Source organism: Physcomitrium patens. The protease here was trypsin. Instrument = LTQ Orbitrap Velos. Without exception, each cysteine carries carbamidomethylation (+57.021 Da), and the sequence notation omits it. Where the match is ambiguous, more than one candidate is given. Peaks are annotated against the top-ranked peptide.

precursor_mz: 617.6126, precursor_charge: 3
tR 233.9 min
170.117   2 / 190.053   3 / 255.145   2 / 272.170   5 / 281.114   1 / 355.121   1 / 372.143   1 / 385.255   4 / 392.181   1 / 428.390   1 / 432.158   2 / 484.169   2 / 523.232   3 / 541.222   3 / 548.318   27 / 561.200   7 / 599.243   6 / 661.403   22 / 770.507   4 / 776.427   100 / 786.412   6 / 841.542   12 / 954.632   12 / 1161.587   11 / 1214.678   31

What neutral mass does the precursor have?
1849.816 Da, from (m/z − 1.00728) × 3.

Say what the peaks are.
272.17 y2 +PR; 385.26 y3 +I; 548.32 y4 +Y; 661.40 y5 +L; 776.43 y6 +D; 1161.59 y10; 190.05 b1 +(ac)-M(ox); 432.16 b3 +QN; 561.20 b4 +E; 255.15 y2-NH3; 392.18 internal DLY

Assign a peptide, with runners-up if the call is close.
{"(ac)-M(ox)QNEEGDNVDLYIPR": "very strong"}

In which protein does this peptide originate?
40S ribosomal protein S21 (LOC112281029, A0A2K1KM13), residues 55 to 69 (shared; other genes: 1).

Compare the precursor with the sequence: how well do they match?
Error in ppm: +0.4 (calculated m/z 617.6124).

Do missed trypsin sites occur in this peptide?
None.

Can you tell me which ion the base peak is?
Peak at m/z 776.427, assigned y6: the last 6 residues (DLYIPR), charge 1+.